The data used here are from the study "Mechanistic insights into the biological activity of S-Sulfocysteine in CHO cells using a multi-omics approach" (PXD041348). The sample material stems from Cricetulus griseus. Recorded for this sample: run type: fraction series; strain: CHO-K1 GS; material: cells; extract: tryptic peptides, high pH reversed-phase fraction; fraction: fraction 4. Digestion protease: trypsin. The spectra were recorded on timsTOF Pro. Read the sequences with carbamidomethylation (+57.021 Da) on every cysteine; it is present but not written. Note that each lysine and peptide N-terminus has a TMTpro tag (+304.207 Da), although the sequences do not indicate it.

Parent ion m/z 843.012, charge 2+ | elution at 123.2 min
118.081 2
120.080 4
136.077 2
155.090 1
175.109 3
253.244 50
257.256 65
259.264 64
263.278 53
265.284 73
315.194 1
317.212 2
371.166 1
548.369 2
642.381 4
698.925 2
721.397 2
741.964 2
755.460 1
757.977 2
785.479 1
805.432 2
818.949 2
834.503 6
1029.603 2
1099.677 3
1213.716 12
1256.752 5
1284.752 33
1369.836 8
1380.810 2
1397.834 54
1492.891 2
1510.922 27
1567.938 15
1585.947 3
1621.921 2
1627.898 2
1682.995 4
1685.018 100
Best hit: SKFGANAILGV
Estimated probability: 99%
Theoretical neutral mass: 1684.0169 Da; Explained intensity: 44%; Cleavages seen: 6 of 10; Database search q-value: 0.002; Observed mass: 1684.009 Da; Peptide ends: one end was not made by the enzyme; Residues whose order the peaks leave open: S1-A5
Identified fragments:
118.081 2 unknown
120.080 4 immonium F
136.077 2 unknown
155.090 1 unknown
175.109 3 y2
253.244 50 unknown
257.256 65 unknown
259.264 64 unknown
263.278 53 unknown
265.284 73 unknown
315.194 1 unknown
317.212 2 unknown
371.166 1 unknown
548.369 2 unknown
642.381 4 unknown
698.925 2 unknown
721.397 2 unknown
741.964 2 unknown
755.460 1 unknown
757.977 2 unknown
785.479 1 unknown
805.432 2 unknown
818.949 2 unknown
834.503 6 precursor-NH3^2
1029.603 2 unknown
1099.677 3 b5
1213.716 12 b6
1256.752 5 a7
1284.752 33 b7
1369.836 8 a8
1380.810 2 b8-NH3
1397.834 54 b8
1492.891 2 b9-H2O
1510.922 27 b9
1567.938 15 b10
1585.947 3 unknown
1621.921 2 unknown
1627.898 2 unknown
1682.995 4 unknown
1685.018 100 precursor